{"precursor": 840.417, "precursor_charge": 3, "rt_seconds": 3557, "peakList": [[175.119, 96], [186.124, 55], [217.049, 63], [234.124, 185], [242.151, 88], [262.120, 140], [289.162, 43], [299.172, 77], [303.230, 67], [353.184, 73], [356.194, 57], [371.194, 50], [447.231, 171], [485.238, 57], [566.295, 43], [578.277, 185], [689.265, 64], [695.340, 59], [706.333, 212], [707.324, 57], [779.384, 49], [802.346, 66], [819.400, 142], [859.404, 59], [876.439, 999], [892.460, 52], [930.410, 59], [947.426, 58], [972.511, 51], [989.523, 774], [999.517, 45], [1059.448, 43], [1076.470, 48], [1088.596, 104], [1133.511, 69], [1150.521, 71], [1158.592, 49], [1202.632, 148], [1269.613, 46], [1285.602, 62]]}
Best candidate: NFSDNQLQEGK[Propionyl]NVIGLQMGTNR 0.90
Molecular formula: C105H171N33O37S | Matched intensity: 78% | Bonds covered: 12 of 21 | Protein match: Transgelin-2 (TAGLN2, P37802) | Location: 161-182 | Taxon: Homo sapiens
Assignments: 876.439 y8, 989.523 y9, 706.333 y6, 578.277 y5, 234.124 a2, 447.231 y4, 1202.632 y11, 262.120 b2, 1088.596 y10, 175.119 y1, 242.151 int(QL), 299.172 int(K[Propionyl]N), 353.184 int(LQE-H2O), 802.346 b7-NH3, 859.404 y8-NH3, 947.426 b8, 356.194 int(NQL), 485.238 int(EGK[Propionyl]N), 707.324 b12-H2O^2, 371.194 int(LQE), 1076.470 b9, 1059.448 b9-NH3, 289.162 y2

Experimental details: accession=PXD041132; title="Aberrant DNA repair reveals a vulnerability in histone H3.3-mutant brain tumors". Organism(s): Homo sapiens. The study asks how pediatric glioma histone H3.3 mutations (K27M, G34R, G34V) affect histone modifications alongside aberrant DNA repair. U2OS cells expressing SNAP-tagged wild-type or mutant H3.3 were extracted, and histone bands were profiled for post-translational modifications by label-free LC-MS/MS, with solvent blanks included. Proteins were cut into peptides with trypsin. Instrument: Q Exactive HF (fragmentation by HCD).